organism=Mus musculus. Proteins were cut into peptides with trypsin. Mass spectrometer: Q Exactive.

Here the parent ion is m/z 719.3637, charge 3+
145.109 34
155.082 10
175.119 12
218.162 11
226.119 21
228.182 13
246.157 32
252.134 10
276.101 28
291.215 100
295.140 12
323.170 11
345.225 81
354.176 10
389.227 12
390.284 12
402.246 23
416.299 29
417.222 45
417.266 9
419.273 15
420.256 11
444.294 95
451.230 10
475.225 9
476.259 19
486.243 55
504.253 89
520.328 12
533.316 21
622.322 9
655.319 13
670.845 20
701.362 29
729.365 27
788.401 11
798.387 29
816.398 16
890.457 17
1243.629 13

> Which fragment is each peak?
291.215 [y1] | 419.273 [y2] | 533.316 [y3] | 890.457 [y6] | 1243.629 [y10] | 622.322 [y10²⁺] | 670.845 [y11²⁺] | 417.222 [b3] | 504.253 [b4] | 729.365 [b6] | 816.398 [b7] | 402.246 [y2-NH3] | 486.243 [b4-H2O] | 798.387 [b7-H2O] | 389.227 [a3] | 476.259 [a4] | 788.401 [a7] | 155.082 [internal PG] | 226.119 [internal PQ] | 252.134 [internal PPG] | 323.170 [internal PPGA] | 354.176 [internal PGAQ] | 451.230 [internal PPGAQ] | 145.109 [intact tag]

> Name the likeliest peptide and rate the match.
[+144.1021]-GSQSPQSPPGAQGNWNQK[+144.1021]
Confidence: 0.99
Alternatives: nothing close

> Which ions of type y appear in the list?
y1, y2, y3, y6, y10 and y11.

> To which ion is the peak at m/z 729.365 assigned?
You are looking at b6 at m/z 729.365, which corresponds to the first 6 residues (GSQSPQ), charge 1+.

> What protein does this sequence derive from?
Sperm mitochondrial-associated cysteine-rich protein (Smcp, P15265), residues 122 to 139.